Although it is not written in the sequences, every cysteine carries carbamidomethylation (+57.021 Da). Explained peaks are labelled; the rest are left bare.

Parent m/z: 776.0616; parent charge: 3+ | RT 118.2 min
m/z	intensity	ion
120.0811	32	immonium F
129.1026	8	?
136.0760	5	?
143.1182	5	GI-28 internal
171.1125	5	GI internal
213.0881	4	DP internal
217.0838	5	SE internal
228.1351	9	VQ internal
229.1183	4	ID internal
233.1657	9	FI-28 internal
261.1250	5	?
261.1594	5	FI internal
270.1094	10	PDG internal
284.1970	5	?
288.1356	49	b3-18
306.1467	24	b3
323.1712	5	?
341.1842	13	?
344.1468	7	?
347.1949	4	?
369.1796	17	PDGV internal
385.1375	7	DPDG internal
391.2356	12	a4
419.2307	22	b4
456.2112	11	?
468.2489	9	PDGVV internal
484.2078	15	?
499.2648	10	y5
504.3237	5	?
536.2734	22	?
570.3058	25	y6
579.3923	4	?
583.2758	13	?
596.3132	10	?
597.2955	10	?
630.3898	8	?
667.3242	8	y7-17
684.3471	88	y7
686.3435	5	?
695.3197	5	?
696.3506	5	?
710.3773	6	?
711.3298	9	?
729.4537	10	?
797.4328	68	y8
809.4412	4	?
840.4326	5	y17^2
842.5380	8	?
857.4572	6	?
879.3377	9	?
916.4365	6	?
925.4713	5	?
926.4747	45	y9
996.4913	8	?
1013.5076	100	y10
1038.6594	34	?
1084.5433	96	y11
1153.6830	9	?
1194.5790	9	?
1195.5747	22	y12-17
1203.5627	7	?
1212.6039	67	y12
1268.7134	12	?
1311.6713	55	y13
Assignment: GTFIIDPDGVVQASEINAD[-18.0106]GIGR - 0.85
Modified residues: dehydration on D19; Precursor error: +1.2 ppm; Matched intensity: 73%; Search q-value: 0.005

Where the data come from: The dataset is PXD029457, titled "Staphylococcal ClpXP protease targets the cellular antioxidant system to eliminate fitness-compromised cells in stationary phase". Source organism: Staphylococcus aureus. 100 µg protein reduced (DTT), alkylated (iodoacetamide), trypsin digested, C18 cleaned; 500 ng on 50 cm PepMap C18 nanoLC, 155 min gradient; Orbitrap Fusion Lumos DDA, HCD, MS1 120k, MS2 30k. Proteins were subjected to digestion with trypsin. What were the spectra measured on? Orbitrap Fusion Lumos.